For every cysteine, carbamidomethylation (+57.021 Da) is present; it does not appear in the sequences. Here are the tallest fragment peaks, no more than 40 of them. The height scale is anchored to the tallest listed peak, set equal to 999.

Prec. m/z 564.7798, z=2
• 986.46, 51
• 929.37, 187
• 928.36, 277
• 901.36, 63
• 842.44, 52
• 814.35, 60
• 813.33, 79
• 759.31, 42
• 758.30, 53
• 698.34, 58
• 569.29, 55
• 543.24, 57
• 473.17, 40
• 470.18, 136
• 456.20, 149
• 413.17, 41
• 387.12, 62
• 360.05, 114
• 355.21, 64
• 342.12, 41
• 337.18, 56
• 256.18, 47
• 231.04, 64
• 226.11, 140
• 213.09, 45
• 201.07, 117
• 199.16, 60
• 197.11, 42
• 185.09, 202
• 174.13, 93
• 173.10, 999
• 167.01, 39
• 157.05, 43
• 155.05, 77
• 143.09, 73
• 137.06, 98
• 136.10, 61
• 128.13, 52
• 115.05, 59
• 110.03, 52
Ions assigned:
137.06: y1-H2O
155.05: y1
173.10: a2
201.07: b2
226.11: y2
337.18: y3-H2O
355.21: y3
413.17: b4-H2O
456.20: y4
569.29: y5
698.34: y6
813.33: y7
928.36: y8
929.37: y8 M+1
Best candidate: SIDDEITEAK[+8.0142] (high)
Elemental formula: C40[13C]6H77N9[15N]2O21
Monoisotopic mass: 1127.5437 Da
Species: Homo sapiens
Neutral mass: 1127.545 Da
Residues whose order the peaks leave open: S1-I2

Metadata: Organism: Homo sapiens. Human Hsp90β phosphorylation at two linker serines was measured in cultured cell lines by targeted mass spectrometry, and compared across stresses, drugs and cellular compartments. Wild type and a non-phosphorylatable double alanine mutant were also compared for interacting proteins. The peptides were measured on Orbitrap Fusion. MS2 resolution: low (0.5 m/z tolerance).